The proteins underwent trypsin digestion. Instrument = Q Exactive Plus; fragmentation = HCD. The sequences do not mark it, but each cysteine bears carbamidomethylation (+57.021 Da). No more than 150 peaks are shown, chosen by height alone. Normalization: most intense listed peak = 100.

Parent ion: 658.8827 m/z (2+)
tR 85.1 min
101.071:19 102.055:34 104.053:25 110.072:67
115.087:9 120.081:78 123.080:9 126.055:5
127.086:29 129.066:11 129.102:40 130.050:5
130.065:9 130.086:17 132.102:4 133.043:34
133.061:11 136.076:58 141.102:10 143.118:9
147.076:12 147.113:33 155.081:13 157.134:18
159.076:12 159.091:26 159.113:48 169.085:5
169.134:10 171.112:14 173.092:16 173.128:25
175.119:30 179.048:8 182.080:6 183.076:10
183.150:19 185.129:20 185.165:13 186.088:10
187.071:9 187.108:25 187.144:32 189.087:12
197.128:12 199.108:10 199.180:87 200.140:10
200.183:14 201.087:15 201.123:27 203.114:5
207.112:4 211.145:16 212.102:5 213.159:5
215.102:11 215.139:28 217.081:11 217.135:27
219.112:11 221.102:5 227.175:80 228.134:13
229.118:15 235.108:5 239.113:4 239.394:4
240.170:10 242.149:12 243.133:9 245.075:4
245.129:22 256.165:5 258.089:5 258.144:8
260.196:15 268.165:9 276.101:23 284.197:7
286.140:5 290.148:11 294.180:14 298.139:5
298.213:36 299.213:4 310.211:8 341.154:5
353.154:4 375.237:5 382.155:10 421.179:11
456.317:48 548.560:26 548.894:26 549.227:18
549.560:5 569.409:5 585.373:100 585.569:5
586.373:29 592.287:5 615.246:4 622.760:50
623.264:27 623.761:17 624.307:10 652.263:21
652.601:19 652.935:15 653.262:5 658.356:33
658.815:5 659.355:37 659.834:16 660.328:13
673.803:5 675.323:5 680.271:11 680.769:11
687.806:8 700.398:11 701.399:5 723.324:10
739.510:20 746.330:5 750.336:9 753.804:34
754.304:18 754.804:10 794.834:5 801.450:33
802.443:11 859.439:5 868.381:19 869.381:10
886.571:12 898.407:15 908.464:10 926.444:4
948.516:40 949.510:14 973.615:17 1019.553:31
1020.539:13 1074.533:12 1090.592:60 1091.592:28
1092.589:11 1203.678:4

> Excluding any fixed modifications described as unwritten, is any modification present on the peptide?
No modifications to list.

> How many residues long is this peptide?
Peptide length = 12 residues.

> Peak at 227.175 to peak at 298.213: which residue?
Gap of 71.038 observed, consistent with residue mass 71.037 for alanine (A).

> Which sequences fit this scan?
ILAAFTDPSLLR
Match probability: 99%

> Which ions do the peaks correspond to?
585.37 is y(5), 199.18 is a(2), 227.18 is b(2), 120.08 is imm F, 1090.59 is y(10), 948.52 is y(8), 298.21 is b(3), 801.45 is y(7), 1019.55 is y(9), 175.12 is y(1), 586.37 is y(5) M+1, 1091.59 is y(10) M+1, 200.18 is a(2) M+1, 1092.59 is y(10) M+2, 700.40 is y(6), 290.15 is internal-AAF, 701.40 is y(6) M+1, 256.17 is internal-LAA, 1203.68 is y(11), 299.21 is b(3) M+1

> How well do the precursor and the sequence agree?
Calculated m/z 658.8823 implies an error of +0.7 ppm.

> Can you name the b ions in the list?
b2 and b3.

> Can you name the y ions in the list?
y1, y5, y6, y7, y8, y9, y10 and y11.